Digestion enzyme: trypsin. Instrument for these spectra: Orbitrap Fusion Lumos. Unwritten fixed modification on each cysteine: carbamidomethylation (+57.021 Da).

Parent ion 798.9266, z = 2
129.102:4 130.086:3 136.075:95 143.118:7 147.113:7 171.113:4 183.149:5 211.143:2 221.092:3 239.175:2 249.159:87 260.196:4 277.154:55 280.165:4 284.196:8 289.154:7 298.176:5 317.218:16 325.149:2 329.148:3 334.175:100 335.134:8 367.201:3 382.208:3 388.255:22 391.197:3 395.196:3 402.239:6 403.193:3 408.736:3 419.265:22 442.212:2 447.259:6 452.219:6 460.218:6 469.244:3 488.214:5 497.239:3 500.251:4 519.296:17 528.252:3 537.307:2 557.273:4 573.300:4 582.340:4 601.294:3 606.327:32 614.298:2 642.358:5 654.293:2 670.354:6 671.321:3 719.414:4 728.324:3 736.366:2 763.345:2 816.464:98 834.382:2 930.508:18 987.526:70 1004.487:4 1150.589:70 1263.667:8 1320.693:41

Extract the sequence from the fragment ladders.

The neutral mass of the precursor (m/z 798.9266, 2+) is 1595.839 Da.

y series, reading in from the C-terminus, initial value water plus a proton (19.018):
y1 147.113: +128.095 = K
y2 260.196: +113.083 = L/I
y3 317.218: +57.022 = G
y4 388.255: +71.037 = A
y5 519.296: +131.041 = M
y6 606.327: +87.031 = S
y7 719.414: +113.087 = L/I
y8 816.464: +97.050 = P
y9 930.508: +114.044 = N
y10 987.526: +57.018 = G
y11 1150.589: +163.063 = Y
y12 1263.667: +113.078 = L/I
y13 1320.693: +57.026 = G
What remains between the final y ion and the whole peptide (MH+)? 276.15 = a gap that fits L/I + Y (order open)

In the b series, reading runs from the N-terminus and begins at a proton (1.007):
b2 277.154: +276.147 = a gap that fits L/I + Y (order open)
b3 334.175: +57.021 = G
b4 447.259: +113.084 = L/I

Sequence with mass gaps: (276.147 Da)GLYGNPLSMAGLK. Leu and Ile weigh the same, so both are written L.

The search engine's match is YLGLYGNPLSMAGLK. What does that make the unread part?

YL accounts for the 276.147 gap (calc. 276.147).
Total: 1595.838 Da calculated, 1595.839 Da from the precursor.

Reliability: 99%
Fragment ions: {"129.102": "y1-H2O", "130.086": "y1-NH3", "136.075": "imm Y", "143.118": "internal LG-CO", "147.113": "y1", "171.113": "internal LG", "183.149": "internal PL-CO", "211.143": "internal PL", "221.092": "internal YG", "249.159": "a2", "260.196": "y2", "277.154": "b2", "280.165": "internal PLS-H2O", "284.196": "internal LGL", "298.176": "internal PLS", "317.218": "y3", "334.175": "b3", "335.134": "internal YGN", "382.208": "internal GNPL", "388.255": "y4", "391.197": "internal GLYG", "408.736": "y8++", "419.265": "a4", "447.259": "b4", "500.251": "internal PLSMA", "519.296": "y5", "557.273": "internal PLSMAG", "606.327": "y6", "719.414": "y7", "816.464": "y8", "930.508": "y9", "987.526": "y10", "1150.589": "y11", "1263.667": "y12", "1320.693": "y13"}